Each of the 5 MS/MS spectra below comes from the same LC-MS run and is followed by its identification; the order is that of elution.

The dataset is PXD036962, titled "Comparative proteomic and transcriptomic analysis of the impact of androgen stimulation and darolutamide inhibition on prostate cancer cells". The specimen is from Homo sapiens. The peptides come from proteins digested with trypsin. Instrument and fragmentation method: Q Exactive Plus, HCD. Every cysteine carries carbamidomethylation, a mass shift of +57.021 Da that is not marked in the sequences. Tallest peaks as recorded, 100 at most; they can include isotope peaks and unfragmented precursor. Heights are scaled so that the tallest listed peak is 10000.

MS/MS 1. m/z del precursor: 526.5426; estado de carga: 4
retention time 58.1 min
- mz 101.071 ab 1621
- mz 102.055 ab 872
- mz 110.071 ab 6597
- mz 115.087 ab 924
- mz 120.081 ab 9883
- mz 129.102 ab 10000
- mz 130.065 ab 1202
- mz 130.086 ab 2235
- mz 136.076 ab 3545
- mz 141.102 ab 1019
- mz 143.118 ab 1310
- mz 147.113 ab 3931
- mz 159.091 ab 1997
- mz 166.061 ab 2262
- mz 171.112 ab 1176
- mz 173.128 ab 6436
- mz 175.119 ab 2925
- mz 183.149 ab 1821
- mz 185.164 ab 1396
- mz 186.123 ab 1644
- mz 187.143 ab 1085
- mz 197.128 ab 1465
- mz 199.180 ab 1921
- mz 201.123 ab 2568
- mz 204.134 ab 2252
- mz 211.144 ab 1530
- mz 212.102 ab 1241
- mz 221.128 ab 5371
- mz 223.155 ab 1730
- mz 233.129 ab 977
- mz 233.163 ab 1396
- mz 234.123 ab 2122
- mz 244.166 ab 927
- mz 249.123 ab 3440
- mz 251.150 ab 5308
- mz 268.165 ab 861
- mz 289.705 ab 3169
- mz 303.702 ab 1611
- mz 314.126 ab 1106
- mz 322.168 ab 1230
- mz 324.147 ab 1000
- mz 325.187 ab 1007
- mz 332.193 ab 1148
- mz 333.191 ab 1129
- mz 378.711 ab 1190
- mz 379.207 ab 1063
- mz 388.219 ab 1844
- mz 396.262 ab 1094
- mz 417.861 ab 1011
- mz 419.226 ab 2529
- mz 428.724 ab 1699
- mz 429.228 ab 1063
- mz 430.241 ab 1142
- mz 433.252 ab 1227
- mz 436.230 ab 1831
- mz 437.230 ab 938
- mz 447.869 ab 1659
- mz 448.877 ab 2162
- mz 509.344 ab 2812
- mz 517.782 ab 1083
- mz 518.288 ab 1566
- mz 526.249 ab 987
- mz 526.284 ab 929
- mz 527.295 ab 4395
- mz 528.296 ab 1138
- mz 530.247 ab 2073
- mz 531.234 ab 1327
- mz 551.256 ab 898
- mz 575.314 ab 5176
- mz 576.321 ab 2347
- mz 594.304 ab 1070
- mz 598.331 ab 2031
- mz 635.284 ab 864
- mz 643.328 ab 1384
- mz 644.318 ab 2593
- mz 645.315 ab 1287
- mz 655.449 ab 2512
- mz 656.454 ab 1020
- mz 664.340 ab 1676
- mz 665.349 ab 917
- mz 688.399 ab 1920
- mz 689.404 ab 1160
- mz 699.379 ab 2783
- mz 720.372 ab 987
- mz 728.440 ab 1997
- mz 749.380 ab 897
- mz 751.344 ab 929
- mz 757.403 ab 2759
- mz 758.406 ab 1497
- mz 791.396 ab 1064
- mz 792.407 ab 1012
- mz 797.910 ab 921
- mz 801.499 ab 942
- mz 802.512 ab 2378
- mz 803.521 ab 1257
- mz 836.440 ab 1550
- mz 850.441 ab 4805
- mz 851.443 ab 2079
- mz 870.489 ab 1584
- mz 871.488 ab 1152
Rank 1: LGKPLPPNVGFFHTAPPTGR - 99%
Monoisotopic mass: 2102.1425 Da
Bonds covered: 11 of 19
Neutral mass: 2102.141 Da
Fragment ions:
y1	175.119
y3	333.191
y4	430.241
y6	598.331
y7	699.379
y8	836.440
y11++	594.304
y14++	749.380
y15++	797.910
b2	171.112
b4	396.262
b5	509.344
b6++	303.702
b3-H2O++	141.102
a2	143.118
imm. H	110.071
imm. F	120.081

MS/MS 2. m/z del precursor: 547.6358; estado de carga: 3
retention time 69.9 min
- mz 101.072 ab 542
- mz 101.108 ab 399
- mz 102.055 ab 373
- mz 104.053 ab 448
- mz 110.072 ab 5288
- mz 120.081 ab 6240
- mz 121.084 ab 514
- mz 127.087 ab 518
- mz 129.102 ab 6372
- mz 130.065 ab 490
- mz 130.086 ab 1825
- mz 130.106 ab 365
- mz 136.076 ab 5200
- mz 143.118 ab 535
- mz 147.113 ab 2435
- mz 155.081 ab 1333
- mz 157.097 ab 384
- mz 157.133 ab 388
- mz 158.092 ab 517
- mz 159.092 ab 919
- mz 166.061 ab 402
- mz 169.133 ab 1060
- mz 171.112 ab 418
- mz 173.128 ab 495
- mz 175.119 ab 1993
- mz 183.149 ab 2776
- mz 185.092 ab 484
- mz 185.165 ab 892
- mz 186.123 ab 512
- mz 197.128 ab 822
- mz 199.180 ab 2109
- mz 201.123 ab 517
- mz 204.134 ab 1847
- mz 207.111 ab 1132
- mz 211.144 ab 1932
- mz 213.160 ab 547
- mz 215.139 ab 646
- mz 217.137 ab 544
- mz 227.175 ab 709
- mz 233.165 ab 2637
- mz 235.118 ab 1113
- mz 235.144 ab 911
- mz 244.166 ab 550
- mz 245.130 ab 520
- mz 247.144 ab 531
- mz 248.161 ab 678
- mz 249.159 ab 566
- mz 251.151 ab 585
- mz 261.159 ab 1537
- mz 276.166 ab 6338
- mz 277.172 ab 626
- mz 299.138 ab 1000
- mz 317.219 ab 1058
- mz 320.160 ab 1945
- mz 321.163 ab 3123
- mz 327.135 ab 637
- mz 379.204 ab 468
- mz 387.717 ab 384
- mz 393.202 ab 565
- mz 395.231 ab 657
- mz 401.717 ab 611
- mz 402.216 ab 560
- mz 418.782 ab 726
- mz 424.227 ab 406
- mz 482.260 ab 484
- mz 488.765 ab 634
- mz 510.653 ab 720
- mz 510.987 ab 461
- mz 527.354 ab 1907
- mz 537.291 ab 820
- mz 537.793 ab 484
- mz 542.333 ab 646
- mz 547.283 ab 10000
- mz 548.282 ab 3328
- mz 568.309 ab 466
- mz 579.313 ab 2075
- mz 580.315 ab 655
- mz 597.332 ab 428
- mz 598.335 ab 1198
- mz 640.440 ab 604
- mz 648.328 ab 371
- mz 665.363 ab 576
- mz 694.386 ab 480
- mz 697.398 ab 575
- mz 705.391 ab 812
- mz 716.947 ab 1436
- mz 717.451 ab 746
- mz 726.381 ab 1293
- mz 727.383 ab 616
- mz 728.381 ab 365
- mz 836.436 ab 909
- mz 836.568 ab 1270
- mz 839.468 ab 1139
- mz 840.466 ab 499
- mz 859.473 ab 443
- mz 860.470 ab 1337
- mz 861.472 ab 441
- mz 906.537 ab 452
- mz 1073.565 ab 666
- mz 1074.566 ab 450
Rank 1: KYYLPHLFPSFTK - 99%
Monoisotopic mass: 1639.8762 Da
Bonds covered: 9 of 12
Neutral mass: 1639.886 Da
Fragment ions:
y1	147.113
y2	248.161
y3	395.231
y4	482.260
y5	579.313
y6	726.381
y7	839.468
y8++	488.765
y9	1073.565
y9++	537.291
b4	568.309
b5	665.363
b6++	401.717
y1-H2O	129.102
y1-NH3	130.086
b5-NH3	648.328
b6-NH3++	393.202
a1	101.108
imm. H	110.072
imm. F	120.081
imm. Y	136.076
imm. F isotope	121.084
y1-H2O isotope	130.106
b6++ isotope	402.216
y9++ isotope	537.793
y5 isotope	580.315
y6 isotope	727.383
y6 2nd isotope	728.381
y7 isotope	840.466
y9 isotope	1074.566

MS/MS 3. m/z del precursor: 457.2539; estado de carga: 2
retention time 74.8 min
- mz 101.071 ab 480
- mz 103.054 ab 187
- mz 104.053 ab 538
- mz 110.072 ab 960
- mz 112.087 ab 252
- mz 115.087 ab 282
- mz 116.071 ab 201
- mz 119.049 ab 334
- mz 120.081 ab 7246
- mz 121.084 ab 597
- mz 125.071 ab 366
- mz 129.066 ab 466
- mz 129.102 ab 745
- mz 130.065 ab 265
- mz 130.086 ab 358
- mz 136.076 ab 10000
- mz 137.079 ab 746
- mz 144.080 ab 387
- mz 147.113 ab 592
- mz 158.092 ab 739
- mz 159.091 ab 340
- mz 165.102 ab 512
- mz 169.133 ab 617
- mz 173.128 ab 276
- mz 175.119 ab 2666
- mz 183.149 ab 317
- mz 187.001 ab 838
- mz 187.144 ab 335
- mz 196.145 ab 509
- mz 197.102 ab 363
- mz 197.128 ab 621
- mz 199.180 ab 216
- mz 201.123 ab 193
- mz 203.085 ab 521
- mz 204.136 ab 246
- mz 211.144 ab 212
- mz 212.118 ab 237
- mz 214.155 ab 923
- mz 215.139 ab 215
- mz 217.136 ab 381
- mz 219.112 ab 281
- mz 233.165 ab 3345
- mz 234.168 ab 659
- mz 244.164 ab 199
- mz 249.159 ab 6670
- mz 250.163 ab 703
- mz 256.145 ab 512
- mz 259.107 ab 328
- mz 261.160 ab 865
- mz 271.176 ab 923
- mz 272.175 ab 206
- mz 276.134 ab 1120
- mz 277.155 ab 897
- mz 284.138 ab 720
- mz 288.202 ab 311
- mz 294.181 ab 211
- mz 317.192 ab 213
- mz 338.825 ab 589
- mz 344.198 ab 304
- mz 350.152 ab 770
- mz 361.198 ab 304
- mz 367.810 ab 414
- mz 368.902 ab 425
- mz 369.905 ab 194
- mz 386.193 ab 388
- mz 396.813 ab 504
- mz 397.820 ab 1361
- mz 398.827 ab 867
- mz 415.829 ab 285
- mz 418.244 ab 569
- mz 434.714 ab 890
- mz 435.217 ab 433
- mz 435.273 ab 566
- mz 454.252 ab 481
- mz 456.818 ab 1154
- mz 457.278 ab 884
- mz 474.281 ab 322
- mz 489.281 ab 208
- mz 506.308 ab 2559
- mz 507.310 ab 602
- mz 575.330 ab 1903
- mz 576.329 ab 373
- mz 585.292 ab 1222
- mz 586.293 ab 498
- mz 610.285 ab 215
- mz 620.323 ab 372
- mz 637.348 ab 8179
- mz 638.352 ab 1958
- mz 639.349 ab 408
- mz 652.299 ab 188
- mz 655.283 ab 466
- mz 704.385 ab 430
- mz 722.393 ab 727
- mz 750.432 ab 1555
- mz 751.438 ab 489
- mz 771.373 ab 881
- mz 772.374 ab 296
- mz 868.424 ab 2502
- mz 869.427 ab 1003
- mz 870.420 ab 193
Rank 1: YLMAFLR - 99%
Monoisotopic mass: 912.4891 Da
Bonds covered: 6 of 6
Neutral mass: 912.493 Da
Fragment ions:
y1	175.119
y2	288.202
y3	435.273
y4	506.308
y5	637.348
y6	750.432
b2	277.155
y1-NH3	158.092
y2-NH3	271.176
y3-NH3	418.244
y4-NH3	489.281
y5-NH3	620.323
a2	249.159
internal MA	203.085
internal AF	219.112
internal FL-CO	233.165
internal FL	261.160
internal MAF	350.152
imm. M	104.053
imm. R-NH3	112.087
imm. F	120.081
imm. Y	136.076
imm. F isotope	121.084
imm. Y isotope	137.079
internal FL-CO isotope	234.168
a2 isotope	250.163
y4 isotope	507.310
y5 isotope	638.352
y5 2nd isotope	639.349
y6 isotope	751.438

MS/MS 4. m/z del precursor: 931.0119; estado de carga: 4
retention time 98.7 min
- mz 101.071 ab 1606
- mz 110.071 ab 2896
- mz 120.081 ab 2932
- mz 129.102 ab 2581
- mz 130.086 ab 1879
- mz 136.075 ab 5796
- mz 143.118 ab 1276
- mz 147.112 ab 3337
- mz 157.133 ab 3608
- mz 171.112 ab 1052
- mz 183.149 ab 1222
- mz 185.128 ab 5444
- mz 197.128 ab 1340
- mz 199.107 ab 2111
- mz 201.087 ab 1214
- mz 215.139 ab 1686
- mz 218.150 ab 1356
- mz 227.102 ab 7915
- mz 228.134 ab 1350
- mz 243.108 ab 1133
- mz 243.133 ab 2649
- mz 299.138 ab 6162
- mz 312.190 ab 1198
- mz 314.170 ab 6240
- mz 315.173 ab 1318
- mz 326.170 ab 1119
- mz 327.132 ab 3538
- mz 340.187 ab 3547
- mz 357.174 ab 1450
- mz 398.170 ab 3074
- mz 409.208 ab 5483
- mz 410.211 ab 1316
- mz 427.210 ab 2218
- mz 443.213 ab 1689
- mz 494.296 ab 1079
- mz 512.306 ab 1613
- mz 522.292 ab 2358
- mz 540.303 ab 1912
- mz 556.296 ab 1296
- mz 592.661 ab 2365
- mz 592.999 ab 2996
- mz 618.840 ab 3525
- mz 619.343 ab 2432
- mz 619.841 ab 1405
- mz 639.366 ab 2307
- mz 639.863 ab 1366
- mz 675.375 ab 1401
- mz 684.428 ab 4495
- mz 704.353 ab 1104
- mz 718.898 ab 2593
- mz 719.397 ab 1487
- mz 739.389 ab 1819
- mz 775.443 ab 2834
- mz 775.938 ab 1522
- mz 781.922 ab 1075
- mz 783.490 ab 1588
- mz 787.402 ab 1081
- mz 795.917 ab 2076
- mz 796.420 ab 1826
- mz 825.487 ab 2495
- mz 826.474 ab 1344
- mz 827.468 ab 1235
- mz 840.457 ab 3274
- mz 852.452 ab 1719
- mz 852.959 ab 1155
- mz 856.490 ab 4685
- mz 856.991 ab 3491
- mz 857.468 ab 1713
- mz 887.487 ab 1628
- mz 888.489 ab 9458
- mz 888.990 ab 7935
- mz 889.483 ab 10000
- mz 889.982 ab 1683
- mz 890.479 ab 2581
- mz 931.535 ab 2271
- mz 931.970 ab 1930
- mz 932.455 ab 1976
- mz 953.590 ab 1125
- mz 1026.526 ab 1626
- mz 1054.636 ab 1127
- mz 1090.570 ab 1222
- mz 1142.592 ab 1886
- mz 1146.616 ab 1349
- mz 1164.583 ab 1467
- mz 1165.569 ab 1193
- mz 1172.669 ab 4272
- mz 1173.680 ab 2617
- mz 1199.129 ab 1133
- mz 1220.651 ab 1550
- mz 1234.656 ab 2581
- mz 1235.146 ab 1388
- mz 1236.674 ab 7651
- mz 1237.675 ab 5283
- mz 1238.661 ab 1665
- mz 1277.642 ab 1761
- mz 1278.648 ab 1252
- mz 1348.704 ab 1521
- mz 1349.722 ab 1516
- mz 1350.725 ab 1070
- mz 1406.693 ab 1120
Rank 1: IAELEMGLLHLQQNIEIPEISLPIHPM[+15.9949]ITNVAK - 99%
Monoisotopic mass: 3719.9994 Da
Bonds covered: 16 of 32
Neutral mass: 3720.018 Da
Fragment ions:
y1	147.112
y2	218.150
y8	889.483
y9	1026.526
y11	1236.674
y11++	618.840
y12++	675.375
y13++	718.898
y14++	775.443
y16++	888.489
y16+++	592.661
b2	185.128
b3	314.170
b5	556.296
b11	1220.651
b12	1348.704
b14++	795.917
b15++	852.452
y1-H2O	129.102
y1-NH3	130.086
y11-CH4SO	1172.669
y16-CH4SO++	856.490
b14-NH3++	787.402
b22-NH3++	1234.656
a2	157.133
internal EIP	340.187
internal NIE	357.174
internal AELE	443.213
internal PEISL	540.303
imm. Q	101.071
imm. H	110.071
b3 isotope	315.173
y16+++ isotope	592.999
y11++ isotope	619.343
y11++ 2nd isotope	619.841
y13++ isotope	719.397
y14++ isotope	775.938
b14++ isotope	796.420
b15++ isotope	852.959
y16-CH4SO++ isotope	856.991
y16++ isotope	888.990
y8 isotope	890.479
y11-CH4SO isotope	1173.680
y11 isotope	1237.675

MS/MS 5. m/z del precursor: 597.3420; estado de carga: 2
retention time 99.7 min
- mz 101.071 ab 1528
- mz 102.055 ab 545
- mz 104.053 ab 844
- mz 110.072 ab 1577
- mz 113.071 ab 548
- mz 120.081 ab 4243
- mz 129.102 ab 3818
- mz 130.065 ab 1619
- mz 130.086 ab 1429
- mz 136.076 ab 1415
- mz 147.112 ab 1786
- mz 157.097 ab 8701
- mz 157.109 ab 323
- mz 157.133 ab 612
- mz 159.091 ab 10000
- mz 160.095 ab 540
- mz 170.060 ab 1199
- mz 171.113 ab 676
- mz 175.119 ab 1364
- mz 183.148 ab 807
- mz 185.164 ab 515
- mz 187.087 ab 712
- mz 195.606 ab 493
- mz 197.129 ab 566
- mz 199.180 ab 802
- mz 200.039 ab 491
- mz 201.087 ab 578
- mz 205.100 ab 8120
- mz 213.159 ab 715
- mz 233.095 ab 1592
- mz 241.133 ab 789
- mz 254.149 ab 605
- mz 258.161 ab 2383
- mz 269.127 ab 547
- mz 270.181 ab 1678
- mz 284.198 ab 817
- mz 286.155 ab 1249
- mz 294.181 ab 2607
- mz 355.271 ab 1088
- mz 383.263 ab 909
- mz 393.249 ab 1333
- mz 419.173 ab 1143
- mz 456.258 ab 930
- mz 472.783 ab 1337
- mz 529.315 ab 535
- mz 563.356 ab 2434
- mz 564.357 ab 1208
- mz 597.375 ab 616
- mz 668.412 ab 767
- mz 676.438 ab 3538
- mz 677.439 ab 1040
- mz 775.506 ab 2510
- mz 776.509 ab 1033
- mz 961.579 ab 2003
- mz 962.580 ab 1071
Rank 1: TMWVIGLVFK - 99%
Monoisotopic mass: 1192.6678 Da
Bonds covered: 7 of 9
Neutral mass: 1192.669 Da
Fragment ions:
y1	147.112
y2	294.181
y3	393.249
y5	563.356
y6	676.438
y7	775.506
y8	961.579
b2	233.095
b3	419.173
y1-H2O	129.102
y1-NH3	130.086
y8-NH3++	472.783
a2	205.100
internal IG	171.113
internal VI-CO	185.164
internal VI	213.159
internal WV-CO	258.161
internal VIG	270.181
internal IGL	284.198
internal WV	286.155
internal VIGL	383.263
internal WVIG	456.258
imm. M	104.053
imm. F	120.081
imm. W	159.091
imm. W isotope	160.095
y5 isotope	564.357
y6 isotope	677.439
y7 isotope	776.509
y8 isotope	962.580